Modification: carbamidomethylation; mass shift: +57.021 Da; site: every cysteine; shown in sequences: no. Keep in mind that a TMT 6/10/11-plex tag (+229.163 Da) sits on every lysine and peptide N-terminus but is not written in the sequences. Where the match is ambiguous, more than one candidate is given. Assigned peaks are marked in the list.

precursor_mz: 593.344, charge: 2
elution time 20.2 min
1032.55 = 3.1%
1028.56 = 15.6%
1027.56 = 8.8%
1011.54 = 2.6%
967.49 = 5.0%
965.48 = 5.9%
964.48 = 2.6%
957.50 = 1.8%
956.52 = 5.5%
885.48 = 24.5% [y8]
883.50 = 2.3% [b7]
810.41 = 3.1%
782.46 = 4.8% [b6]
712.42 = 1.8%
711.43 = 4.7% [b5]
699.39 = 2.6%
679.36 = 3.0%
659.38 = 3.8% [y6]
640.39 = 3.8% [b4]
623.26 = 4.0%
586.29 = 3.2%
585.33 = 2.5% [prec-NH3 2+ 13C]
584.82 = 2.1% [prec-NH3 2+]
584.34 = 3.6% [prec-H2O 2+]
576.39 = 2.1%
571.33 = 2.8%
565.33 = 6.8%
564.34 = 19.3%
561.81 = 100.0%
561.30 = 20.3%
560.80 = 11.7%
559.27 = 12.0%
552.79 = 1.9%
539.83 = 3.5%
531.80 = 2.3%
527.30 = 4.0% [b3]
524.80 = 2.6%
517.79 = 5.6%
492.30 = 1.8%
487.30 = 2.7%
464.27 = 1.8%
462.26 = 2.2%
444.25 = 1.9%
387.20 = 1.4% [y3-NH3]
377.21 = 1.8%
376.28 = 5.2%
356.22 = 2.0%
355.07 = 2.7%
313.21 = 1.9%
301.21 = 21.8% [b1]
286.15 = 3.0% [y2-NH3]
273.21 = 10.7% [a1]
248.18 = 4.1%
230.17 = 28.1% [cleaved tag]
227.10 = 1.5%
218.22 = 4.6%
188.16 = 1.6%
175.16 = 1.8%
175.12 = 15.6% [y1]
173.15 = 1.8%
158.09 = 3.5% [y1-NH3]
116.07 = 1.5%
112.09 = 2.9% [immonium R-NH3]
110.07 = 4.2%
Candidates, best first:
1. APELAATQR (prob. 99%)
Modifications: only the fixed ones
Molecular formula: C48[13C]4H89N14[15N]O16
Calculated monoisotopic mass: 1184.6716 Da

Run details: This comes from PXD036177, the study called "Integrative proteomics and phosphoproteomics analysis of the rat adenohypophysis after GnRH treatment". The sample was prepared from Rattus norvegicus. Experimental condition: material: adenohypophysis; multiplexed conditions: negative control and GnRH (gonadorelin) treated. The proteins underwent trypsin digestion. Precursors were fragmented using HCD; instrument: Q Exactive HF.